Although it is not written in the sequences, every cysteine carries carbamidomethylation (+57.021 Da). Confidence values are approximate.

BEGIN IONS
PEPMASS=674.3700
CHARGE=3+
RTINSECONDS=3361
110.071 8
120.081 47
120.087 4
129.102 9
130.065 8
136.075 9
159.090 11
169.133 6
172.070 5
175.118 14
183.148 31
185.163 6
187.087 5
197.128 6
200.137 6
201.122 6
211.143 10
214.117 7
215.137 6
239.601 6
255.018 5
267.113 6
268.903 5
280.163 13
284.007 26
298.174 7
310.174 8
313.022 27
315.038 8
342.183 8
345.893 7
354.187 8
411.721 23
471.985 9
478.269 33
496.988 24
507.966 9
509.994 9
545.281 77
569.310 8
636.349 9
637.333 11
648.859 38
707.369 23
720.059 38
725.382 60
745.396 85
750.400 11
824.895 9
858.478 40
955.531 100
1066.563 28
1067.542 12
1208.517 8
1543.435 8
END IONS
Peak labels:
955.53: y8
745.40: y6
545.28: y4
725.38: b8
120.08: imm. F
858.48: y7
648.86: y11^2
478.27: y8^2
183.15: int PL-CO
1066.56: b11
707.37: b8-H2O
175.12: y1
280.16: int SPL-H2O
159.09: imm. W
211.14: int PL
342.18: int PPF
298.17: int SPL
201.12: int LS
Likeliest peptide: TPASPLSAPPFPLSLPSWR (confidence 0.90)
Explained intensity: 63% | Bond coverage: 6 of 18 | Protein match: Zinc finger CCCH domain-containing protein 3 (ZC3H3, Q8IXZ2) | Position in protein: 546-564 | Organism: Homo sapiens | Observed mass: 2020.088 Da

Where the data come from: Sample source (organism): Homo sapiens. The protease here was trypsin. The method of fragmentation was HCD.